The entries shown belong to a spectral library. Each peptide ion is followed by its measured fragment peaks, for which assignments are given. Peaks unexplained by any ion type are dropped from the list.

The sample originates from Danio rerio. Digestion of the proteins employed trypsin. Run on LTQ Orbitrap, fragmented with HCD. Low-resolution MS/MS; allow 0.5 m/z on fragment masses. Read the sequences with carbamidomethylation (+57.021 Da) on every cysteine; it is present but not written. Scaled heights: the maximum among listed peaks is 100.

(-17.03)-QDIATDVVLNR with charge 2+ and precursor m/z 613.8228
175.14 21 y1
272.14 22 y2-NH3
289.24 32 y2
312.17 45 a3
340.09 75 b3
383.19 13 a4
385.34 8 y3-NH3
402.23 77 y3
403.27 17 y3 13C
409.23 13 y7++
411.19 60 b4
494.26 26 b5-H2O
501.35 96 y4
502.37 21 y4 13C
512.21 24 b5
583.23 8 y5-NH3
600.34 60 y5
601.28 18 y5 13C
609.20 33 b6-H2O
627.27 27 b6
708.19 7 b7-H2O
715.39 94 y6
716.33 28 y6 13C
726.33 15 b7
816.43 100 y7
817.42 40 y7 13C
869.43 14 y8-H2O
887.47 32 y8
888.39 13 y8 13C
Confidence: 0.99

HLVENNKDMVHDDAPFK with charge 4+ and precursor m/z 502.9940
129.20 55 y1-H2O
147.16 38 y1
223.29 36 a2
251.23 54 b2
294.28 11 y2
332.28 15 b3-H2O
350.29 25 b3
351.32 8 b3 13C
391.31 26 y3
415.14 36 y7++
462.34 24 y4
476.02 27 b8++
479.34 20 b4
516.93 100 b13+++
540.54 65 b14+++
572.90 26 b15+++
577.31 26 y5
587.93 41 y10++
624.96 16 y16+++
651.99 15 y11++
692.33 34 y6
693.32 15 y6 13C
765.64 9 b13-H2O++ or y13++
774.55 9 b13++
810.08 37 b14++
829.36 17 y7
950.43 2 b8
1059.58 2 y9
1174.54 3 y10
1175.55 2 y10 13C
1180.68 2 b10
Confidence: 0.99

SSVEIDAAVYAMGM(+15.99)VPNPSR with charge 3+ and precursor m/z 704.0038
136.06 49 Y immonium
147.09 8 a2
175.10 18 y1 or b2
256.15 20 b3-H2O
359.22 19 y3
403.12 13 b4
518.57 9 b10++
570.28 100 y5
571.24 31 y5 13C
669.36 18 y6
684.25 8 b7-H2O
773.43 9 b8
854.38 10 y16++ or b9-H2O
872.45 13 b9
873.38 37 y8
874.34 22 y8 13C
1004.44 22 y9
1005.44 13 y9 13C
1075.46 14 y10
1076.41 12 y10 13C
1238.57 10 y11
Confidence: 0.99